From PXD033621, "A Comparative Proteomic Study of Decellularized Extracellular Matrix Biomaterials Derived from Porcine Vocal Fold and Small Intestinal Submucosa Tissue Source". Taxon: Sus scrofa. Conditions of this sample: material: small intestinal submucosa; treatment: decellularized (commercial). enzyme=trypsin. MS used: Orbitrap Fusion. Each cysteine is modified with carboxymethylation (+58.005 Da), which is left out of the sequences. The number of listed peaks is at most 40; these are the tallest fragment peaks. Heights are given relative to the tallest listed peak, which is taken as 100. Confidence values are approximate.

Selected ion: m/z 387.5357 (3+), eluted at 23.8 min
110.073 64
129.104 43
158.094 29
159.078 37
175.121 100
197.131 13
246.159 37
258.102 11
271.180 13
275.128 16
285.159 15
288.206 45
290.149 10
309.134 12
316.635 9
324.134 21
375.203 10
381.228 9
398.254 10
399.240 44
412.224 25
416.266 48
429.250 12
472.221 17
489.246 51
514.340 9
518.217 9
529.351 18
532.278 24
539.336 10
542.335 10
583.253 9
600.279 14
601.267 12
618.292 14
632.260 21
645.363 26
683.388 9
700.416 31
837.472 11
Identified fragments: 175.121 y(1) +R, 288.206 y(2) +I, 416.266 y(3) +Q, 529.351 y(4) +L, 700.416 y(6) +GN, 837.472 y(7) +H, 324.134 b(3) +DAH, 518.217 b(5) +HG, 632.260 b(6) +N, 316.635 b(6)++, 158.094 y(1)-NH3, 271.180 y(2)-NH3, 398.254 y(3)-H2O, 399.240 y(3)-NH3, 683.388 y(6)-NH3, 159.078 a(2), 275.128 int. HH, 285.159 int. GNL, 309.134 int. HGN, 110.073 Imm-H
Proposed sequence: DAHHGNLQIR, 99%
Modifications: none | Elemental formula: C48H77N19O15 | Monoisotopic mass: 1159.5847 Da | Matched intensity: 60% | Observed mass: 1159.585 Da | Stretches of unproven order: D1-H3